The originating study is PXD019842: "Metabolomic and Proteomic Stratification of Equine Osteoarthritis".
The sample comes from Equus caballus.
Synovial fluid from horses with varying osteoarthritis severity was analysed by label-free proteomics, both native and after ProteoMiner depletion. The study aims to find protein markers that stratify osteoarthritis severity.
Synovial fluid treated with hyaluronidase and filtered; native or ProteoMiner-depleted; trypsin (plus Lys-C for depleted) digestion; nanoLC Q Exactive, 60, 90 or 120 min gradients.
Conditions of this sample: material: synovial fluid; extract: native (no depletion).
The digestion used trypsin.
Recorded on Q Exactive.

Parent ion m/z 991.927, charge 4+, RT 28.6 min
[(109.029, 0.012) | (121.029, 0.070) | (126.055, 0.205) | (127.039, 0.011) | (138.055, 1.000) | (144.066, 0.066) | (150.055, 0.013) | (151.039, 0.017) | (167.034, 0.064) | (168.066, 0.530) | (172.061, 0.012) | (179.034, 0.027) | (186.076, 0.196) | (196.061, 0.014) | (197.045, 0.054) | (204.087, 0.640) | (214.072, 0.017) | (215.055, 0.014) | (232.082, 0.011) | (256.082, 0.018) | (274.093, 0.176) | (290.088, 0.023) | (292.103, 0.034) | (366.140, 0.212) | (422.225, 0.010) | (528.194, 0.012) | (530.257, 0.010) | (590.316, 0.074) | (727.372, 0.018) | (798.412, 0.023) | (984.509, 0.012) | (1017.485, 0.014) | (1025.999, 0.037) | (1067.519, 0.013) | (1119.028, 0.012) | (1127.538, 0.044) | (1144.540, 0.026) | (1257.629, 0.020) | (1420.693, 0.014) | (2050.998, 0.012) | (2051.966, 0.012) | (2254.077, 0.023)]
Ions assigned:
- HexNAc fragment, 138.06
- HexNAc, 204.09
- HexNAc-2H2O, 168.07
- HexHexNAc, 366.14
- HexNAc-H2O, 186.08
- NeuAc-H2O, 274.09
- y6, 590.32
- HexNAc fragment, 144.07
- Y1(2+), 1127.54
- Y0(2+), 1026.00
- NeuAc, 292.10
- y11, 1144.54
- Y1, 2254.08
- y8, 798.41
- y12, 1257.63
- y7, 727.37
- y13, 1420.69
- Y0, 2051.00
- Hex2HexNAc, 528.19
- y10, 984.51
- y4, 422.23
- b5, 530.26
Ranking:
* SSLN[+1913.6770]QTYIC[+57.0215]SVAHPASSTK (confidence 90%)
Modified residues: an N-glycan of composition HexNAc4Hex5NeuAc1 on N4 and carbamidomethylation on C9; Formula: C159H258N30O84S; Calculated mass: 3963.6560 Da; Explained intensity: 83%; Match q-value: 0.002; Protein's organism: Equus caballus; Observed mass: 3963.679 Da